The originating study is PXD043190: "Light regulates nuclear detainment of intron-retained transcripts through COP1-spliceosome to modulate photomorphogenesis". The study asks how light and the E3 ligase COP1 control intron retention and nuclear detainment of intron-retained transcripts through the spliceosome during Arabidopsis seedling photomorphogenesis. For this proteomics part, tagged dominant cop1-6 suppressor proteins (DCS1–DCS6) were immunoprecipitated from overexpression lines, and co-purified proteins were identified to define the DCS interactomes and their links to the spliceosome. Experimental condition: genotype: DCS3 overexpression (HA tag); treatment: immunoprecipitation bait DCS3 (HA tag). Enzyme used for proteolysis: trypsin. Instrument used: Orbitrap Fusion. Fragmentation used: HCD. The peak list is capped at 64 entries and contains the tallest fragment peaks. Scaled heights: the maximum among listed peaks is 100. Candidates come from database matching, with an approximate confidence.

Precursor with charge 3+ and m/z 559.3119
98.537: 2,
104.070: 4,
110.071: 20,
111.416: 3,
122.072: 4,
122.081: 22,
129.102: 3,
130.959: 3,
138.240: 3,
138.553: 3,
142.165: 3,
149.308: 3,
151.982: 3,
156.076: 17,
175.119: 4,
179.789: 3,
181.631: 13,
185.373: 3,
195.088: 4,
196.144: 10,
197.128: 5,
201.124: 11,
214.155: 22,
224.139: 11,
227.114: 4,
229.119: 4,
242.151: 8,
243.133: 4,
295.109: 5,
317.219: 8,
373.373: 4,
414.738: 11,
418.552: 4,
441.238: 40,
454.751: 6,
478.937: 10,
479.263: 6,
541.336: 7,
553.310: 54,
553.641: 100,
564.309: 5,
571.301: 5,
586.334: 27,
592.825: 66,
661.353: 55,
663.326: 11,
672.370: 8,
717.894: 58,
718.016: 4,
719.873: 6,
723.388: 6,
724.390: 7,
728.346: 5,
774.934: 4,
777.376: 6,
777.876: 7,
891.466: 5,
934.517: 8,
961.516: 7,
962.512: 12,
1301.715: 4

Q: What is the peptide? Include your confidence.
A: QIIHGALDRPLETGR (99%)

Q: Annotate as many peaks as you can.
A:
- 553.641: parent-NH3^3
- 592.825: y11^2
- 717.894: y13^2
- 661.353: y12^2
- 553.310: parent-H2O^3
- 441.238: y12^3
- 214.155: a2
- 110.071: Imm-H
- 414.738: y7^2
- 224.139: b2-H2O
- 201.124: int LD-CO
- 672.370: y6
- 242.151: b2
- 564.309: y10^2
- 195.088: int HG
- 229.119: int LD
- 175.119: y1
- 243.133: int LE